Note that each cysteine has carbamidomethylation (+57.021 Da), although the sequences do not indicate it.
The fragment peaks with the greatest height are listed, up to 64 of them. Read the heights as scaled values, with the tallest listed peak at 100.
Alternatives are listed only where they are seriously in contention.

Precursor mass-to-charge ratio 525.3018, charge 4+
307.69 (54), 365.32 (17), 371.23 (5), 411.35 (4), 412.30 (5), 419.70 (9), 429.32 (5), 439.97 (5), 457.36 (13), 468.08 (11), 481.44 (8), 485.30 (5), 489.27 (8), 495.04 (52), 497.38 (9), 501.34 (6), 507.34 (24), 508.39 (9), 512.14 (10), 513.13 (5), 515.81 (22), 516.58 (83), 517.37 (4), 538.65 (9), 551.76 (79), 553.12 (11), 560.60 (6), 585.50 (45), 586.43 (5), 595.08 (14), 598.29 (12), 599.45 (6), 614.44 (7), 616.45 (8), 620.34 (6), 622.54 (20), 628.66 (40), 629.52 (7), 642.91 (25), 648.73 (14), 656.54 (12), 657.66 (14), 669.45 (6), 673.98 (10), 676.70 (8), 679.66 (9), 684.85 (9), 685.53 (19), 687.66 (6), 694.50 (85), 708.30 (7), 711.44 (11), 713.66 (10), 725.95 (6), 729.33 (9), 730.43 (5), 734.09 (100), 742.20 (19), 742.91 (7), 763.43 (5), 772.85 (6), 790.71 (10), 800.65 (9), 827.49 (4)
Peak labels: y3 = 365.32, y4 = 501.34, y5 = 614.44, y5++ = 307.69, y9++ = 560.60, y12++ = 742.20, y12+++ = 495.04, y15+++ = 585.50, y17+++ = 657.66, b6 = 616.45, b13++ = 742.91, b5-H2O = 485.30, b6-H2O = 598.29, b9-H2O++ = 481.44, b13-H2O++ = 734.09, y16+++ or y10++ = 628.66, b12++ or y11++ = 685.53, y6-H2O or b7-H2O = 711.44, b7 or y6 = 729.33, b6-H2O isotope = 599.45
First choice: QSETGILLHNIYDLK[+8.0142]PLK[+8.0142] - low / QSETGIILHNIYDLK[+8.0142]PLK[+8.0142] - low
Leucine and isoleucine cannot be told apart here.
Neutral mass: 2097.178 Da

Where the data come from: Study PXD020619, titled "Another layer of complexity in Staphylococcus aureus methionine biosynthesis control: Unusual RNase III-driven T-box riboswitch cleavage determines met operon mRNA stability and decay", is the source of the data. Sample from Staphylococcus aureus subsp. aureus str. Newman. Digestion enzyme: trypsin. Method used for fragmentation: CID. The fragment scans are low resolution (about ±0.5 m/z).